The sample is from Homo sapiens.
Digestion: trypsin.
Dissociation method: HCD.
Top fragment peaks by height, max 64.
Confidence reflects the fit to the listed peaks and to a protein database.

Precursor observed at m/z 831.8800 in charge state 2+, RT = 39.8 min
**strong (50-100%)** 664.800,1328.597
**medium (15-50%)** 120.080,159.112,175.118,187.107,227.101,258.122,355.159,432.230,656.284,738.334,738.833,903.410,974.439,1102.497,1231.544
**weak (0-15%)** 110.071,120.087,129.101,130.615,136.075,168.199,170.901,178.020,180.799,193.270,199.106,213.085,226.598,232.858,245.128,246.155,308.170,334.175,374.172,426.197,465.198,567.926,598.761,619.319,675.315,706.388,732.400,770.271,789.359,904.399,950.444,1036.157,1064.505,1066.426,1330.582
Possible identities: {"SVFPEQANNNEWAR via the M+1 peak": "90%"}
PTMs: none | Intensity explained: 83% | Bonds covered: 11 of 13 | Protein match: 26S proteasome non-ATPase regulatory subunit 3 (PSMD3, O43242) | Species: Homo sapiens | Measured neutral mass: 1661.745 Da (M+1 peak)
Peaks accounted for:
m/z 120.080: immonium F
m/z 159.112: a2
m/z 175.118: y1
m/z 187.107: b2
m/z 199.106: internal-PE-CO
m/z 227.101: internal-PE
m/z 245.128: internal-FP
m/z 246.155: y2
m/z 258.122: internal-WA
m/z 334.175: b3
m/z 355.159: internal-PEQ
m/z 374.172: internal-FPE
m/z 426.197: internal-PEQA
m/z 432.230: y3
m/z 656.284: y11-NH3(2+)
m/z 664.800: y11(2+)
m/z 675.315: y5
m/z 738.334: y12(2+)
m/z 738.833: y12(2+)+i
m/z 789.359: y6
m/z 903.410: y7
m/z 974.439: y8
m/z 1102.497: y9
m/z 1231.544: y10
m/z 1328.597: y11